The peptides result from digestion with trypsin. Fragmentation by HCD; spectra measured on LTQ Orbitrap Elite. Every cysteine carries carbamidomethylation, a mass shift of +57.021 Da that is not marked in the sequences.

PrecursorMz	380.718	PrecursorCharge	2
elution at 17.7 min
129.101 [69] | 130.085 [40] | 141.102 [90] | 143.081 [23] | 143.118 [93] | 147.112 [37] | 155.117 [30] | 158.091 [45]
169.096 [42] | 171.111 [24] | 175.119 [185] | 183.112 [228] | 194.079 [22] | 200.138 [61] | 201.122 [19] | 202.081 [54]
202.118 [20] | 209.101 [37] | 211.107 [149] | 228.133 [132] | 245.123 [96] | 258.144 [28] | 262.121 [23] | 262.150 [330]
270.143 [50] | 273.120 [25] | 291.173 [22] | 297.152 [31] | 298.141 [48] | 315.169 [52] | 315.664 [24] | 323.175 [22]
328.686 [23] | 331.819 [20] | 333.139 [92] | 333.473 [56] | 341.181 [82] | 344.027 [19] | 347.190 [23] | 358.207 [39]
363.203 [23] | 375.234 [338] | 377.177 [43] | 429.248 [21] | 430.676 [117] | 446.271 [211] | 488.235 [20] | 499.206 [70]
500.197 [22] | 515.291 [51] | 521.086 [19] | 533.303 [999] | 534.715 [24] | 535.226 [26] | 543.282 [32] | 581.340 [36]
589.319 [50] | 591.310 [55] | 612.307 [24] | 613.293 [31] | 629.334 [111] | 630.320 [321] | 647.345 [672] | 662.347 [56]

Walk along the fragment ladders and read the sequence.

The precursor's neutral mass is 759.421 Da, given m/z 380.718 and charge 2+.

y series | from C-terminus | start H2O + H+ (19.018):
y1 175.119: +156.101 = R
y2 262.150: +87.031 = S
y3 375.234: +113.084 = L/I
y4 446.271: +71.037 = A
y5 533.303: +87.032 = S
y6 647.345: +114.042 = N
From the end of the y ladder to the whole peptide (MH+): 113.08 = L/I

b series from the N-terminal end, starting value H+ (1.007):
b2 228.133: +227.126 = perhaps A + R, or L/I + N, or Q + V (order unknown)
b3 315.169: +87.036 = S

matched_peptide = LNSAISR; calculated_mass = 759.424 Da. The ladders do not distinguish L from I.

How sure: very strong
Fragment matches:
- y1-NH3, 158.091
- y1, 175.119
- int IS-H2O, 183.112
- a2, 200.138
- int IS, 201.122
- int NS, 202.081
- b2-NH3, 211.107
- b2, 228.133
- y2-NH3, 245.123
- y2, 262.150
- int NSA, 273.120
- b3-H2O, 297.152
- b3-NH3, 298.141
- b3, 315.169
- y6-NH3++, 315.664
- y3-NH3, 358.207
- y3, 375.234
- y4-NH3, 429.248
- y4, 446.271
- y5-H2O, 515.291
- y5, 533.303
- y6-H2O, 629.334
- y6-NH3, 630.320
- y6, 647.345